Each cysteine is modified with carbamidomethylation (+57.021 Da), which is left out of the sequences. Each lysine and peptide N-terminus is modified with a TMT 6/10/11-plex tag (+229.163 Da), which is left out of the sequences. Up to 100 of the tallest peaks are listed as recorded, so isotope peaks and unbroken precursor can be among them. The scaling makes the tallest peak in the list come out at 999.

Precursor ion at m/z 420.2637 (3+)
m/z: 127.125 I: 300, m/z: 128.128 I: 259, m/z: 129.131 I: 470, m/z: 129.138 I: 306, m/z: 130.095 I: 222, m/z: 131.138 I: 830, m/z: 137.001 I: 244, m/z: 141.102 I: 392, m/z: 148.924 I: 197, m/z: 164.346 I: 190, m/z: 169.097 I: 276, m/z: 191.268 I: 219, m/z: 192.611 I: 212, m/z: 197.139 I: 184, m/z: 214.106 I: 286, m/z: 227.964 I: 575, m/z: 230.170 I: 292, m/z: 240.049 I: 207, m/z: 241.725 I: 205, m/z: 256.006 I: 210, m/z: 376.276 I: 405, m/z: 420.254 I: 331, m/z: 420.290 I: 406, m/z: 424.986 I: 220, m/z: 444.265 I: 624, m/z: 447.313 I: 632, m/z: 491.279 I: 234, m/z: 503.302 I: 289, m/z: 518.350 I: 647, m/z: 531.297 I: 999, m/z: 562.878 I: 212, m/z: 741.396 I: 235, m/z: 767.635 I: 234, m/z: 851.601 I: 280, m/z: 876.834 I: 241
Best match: VDSIPAAK
Est. probability: 98%
Modifications: only the fixed ones
Molecular formula: C51[13C]8H101N11[15N]2O16
Matched intensity: 56%
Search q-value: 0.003
From protein: Large ribosomal subunit protein eL20 (RpL18A, P41093)
Organism: Drosophila melanogaster
Measured neutral mass: 1257.769 Da
Order not shown by the fragments: V1-D2, I4-P5
Peak assignments:
| m/z | ion |
|---|---|
| 127.125 | reporter ion |
| 128.128 | reporter ion |
| 129.131 | reporter ion |
| 129.138 | reporter ion |
| 131.138 | reporter ion |
| 141.102 | PA-28 internal |
| 169.097 | PA internal |
| 230.170 | intact tag |
| 376.276 | y1 |
| 444.265 | b2 |
| 447.313 | y2 |
| 503.302 | a3 |
| 518.350 | y3 |
| 531.297 | b3 |

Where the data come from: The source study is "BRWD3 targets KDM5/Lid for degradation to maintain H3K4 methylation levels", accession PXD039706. Biological source: Drosophila melanogaster. Sample conditions: material: embryos; time: 18-24 h after egg laying; extract: anti-HA immunoprecipitation; mixed conditions: BRWD3-HA IP and Oregon-R control IP, 3 replicates each. Proteins were digested with trypsin. The fragmentation method was HCD, and the measurements were made on Orbitrap Fusion.